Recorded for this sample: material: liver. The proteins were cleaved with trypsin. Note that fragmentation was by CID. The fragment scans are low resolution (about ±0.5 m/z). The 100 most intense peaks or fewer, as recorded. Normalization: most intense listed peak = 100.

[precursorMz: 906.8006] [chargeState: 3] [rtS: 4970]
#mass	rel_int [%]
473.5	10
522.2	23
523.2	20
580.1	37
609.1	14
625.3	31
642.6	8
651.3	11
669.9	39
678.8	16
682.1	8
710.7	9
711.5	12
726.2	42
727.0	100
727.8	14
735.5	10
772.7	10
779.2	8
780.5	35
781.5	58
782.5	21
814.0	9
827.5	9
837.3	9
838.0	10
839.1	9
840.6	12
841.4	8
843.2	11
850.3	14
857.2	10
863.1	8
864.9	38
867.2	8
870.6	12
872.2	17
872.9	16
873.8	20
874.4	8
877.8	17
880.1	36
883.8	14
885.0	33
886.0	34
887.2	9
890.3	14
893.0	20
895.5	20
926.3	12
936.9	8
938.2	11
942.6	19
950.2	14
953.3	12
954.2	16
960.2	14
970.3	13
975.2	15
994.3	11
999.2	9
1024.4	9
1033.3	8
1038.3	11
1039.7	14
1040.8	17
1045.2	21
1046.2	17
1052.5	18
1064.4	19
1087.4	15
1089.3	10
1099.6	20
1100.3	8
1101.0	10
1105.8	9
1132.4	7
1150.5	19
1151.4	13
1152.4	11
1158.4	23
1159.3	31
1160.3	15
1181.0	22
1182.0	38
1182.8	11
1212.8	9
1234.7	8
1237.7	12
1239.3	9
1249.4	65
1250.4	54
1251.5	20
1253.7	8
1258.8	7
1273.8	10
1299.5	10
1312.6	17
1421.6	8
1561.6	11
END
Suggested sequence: [Carbamidomethyl]-FRENVQDVLPTLPNPDDYFLLR
Conf.: 0.30
Neutral mass: 2717.380 Da
Annotated peaks: 1249.4 is y_10, 1250.4 is y_10 isotope, 669.9 is b_11-H2O 2+, 580.1 is b_9 2+, 780.5 is y_13 2+, 625.3 is y_10 2+, 1159.3 is b_19 2+, 1158.4 is b_9, 1045.2 is b_8, 1046.2 is b_8 isotope, 678.8 is b_11 2+, 1038.3 is y_8, 735.5 is b_12 2+, 473.5 is b_7 2+, 837.3 is y_14 2+, 682.1 is y_11 2+